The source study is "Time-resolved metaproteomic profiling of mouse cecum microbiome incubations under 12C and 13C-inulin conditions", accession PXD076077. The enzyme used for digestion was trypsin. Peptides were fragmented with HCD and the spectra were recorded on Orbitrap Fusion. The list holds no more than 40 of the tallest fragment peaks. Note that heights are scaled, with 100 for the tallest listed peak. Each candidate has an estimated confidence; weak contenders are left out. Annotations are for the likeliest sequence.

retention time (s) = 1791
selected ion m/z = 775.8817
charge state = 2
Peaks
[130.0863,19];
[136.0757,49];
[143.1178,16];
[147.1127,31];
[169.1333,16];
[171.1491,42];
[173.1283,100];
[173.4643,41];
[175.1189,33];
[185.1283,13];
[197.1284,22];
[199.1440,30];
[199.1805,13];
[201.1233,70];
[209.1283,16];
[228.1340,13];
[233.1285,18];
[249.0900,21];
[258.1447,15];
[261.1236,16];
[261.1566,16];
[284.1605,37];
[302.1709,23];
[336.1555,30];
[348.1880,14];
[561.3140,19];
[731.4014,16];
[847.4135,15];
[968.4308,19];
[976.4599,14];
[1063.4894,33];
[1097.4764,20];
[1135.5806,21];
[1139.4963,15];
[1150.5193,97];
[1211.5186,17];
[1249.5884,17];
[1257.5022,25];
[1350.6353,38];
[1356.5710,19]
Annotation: 175.1189 [y1]; 847.4135 [y7]; 976.4599 [y8]; 1150.5193 [y10]; 1249.5884 [y11]; 1350.6353 [y12]; 201.1233 [b2]; 302.1709 [b3]; 1063.4894 [b10]; 284.1605 [b3-H2O]; 173.1283 [a2]; 185.1283 [int. AL]
Putative peptide: TVTVSSEETEEALR [0.99]
PTMs: none; Formula: C63H107N17O28; Error: +1.1 ppm; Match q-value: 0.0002; Observed mass: 1549.749 Da